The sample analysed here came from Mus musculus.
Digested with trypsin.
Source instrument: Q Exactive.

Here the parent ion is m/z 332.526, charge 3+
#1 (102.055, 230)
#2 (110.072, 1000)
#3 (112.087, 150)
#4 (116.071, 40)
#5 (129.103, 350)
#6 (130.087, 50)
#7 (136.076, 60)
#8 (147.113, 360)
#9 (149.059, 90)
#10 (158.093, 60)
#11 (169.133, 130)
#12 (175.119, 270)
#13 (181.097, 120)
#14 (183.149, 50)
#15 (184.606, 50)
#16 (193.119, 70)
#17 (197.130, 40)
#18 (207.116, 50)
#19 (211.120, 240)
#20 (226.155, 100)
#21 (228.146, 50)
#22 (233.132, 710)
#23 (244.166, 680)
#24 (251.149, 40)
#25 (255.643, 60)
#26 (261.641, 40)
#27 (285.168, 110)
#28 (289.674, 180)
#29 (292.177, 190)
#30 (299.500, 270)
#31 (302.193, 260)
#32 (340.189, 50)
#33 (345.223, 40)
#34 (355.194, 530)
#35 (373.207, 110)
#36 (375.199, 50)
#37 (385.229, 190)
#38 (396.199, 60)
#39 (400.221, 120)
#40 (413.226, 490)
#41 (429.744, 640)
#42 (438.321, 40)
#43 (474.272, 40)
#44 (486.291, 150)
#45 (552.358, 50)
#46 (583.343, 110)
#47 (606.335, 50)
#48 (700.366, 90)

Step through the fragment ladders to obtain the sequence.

The precursor, m/z 332.526 with charge state 3+, has neutral mass 994.556 Da.

Series: y; read from: C-terminus; start: water plus a proton (19.018):
y1 147.113: +128.095 = K
y2 244.166: +97.053 = P
y3 373.207: +129.041 = E
y4 486.291: +113.084 = L/I
y5 583.343: +97.052 = P
Gap between the last y ion and the whole peptide (MH+): 412.22 = unidentified residues

The b series goes from the N-terminus, and its starting value is a proton (1.007):
b2 228.146: +227.139 = a gap that may be A + R, or L/I + N, or Q + V (this step gives no order)
b3 285.168: +57.022 = G
b4 413.226: +128.058 = Q

Together the steps give [gap 227.139]GQPLEPK, with each open stretch written as its mass. I and L are not distinguished.

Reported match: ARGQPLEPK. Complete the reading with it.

AR weighs 227.138, for the gap of 227.139.
Its calculated mass is 994.556 Da, and the precursor gives 994.556.

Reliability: confident, 99%
Identified fragments: 102.06: immonium E | 112.09: immonium R-NH3 | 129.10: y1-H2O | 130.09: y1-NH3 | 147.11: y1 | 207.12: b4++ | 211.12: b2-NH3 | 226.16: y2-H2O | 228.15: b2 | 244.17: y2 | 255.64: b5++ | 285.17: b3 | 292.18: y5++ | 340.19: internal-PLE | 355.19: y3-H2O | 373.21: y3 | 385.23: a4 | 396.20: b4-NH3 | 413.23: b4 | 486.29: y4 | 583.34: y5 | 606.34: b6-NH3